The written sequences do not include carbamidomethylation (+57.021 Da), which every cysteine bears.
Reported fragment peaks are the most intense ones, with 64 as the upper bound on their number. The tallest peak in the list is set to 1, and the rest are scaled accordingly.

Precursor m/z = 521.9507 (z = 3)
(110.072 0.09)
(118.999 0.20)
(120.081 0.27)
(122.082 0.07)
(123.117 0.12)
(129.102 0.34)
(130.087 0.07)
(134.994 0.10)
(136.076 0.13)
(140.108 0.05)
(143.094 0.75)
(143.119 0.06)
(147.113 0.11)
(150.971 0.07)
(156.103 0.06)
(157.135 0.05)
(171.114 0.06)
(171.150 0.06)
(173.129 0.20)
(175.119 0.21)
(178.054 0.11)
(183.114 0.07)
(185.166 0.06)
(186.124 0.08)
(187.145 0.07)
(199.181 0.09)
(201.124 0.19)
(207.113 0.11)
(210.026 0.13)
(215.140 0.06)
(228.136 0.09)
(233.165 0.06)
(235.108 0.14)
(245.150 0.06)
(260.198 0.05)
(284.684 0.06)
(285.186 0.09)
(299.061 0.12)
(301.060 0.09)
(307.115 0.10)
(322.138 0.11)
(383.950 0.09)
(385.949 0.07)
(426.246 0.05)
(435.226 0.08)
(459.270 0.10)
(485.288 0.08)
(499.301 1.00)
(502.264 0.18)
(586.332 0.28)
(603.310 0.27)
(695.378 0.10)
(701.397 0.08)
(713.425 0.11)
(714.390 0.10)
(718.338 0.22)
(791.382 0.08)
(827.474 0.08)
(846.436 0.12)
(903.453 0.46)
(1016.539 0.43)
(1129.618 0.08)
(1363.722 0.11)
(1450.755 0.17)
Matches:
#1 LSSFILGKDTPTER 99%
Modifications: none
Chemical formula: C69H114N18O23
Error: -0.1 ppm
Explained intensity: 34%
Backbone bonds with an ion: 10 of 13
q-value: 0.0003
Protein: ERAD-associated E3 ubiquitin-protein ligase DOA10 (SSM4, P40318)
Position in protein: 824-837
Species: Saccharomyces cerevisiae
Residues whose order the peaks leave open: S3-F4, P11-E13
Labelled peaks: 903.453 is y8; 1016.539 is y9; 120.081 is imm F; 603.310 is y5; 718.338 is y6; 175.119 is y1; 173.129 is a2; 201.124 is b2; 502.264 is y4; 1450.755 is y13; 846.436 is y7; 322.138 is int(SSF); 1363.722 is y12; 435.226 is b4; 1129.618 is y10; 183.114 is b2-H2O

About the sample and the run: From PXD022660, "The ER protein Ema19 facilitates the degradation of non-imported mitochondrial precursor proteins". Organisms in this study: Chlamydomonas reinhardtii and Saccharomyces cerevisiae. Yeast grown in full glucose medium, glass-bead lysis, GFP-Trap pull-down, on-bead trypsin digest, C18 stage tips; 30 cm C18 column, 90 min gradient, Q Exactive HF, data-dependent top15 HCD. Conditions of this sample: material: cell lysate; medium: full medium with 2% glucose; extract: GFP-Trap co-immunoprecipitation, on-bead tryptic digest. Proteins were digested with trypsin. Acquired on Q Exactive HF. Charge deconvolution was applied to those fragments whose charge was readable.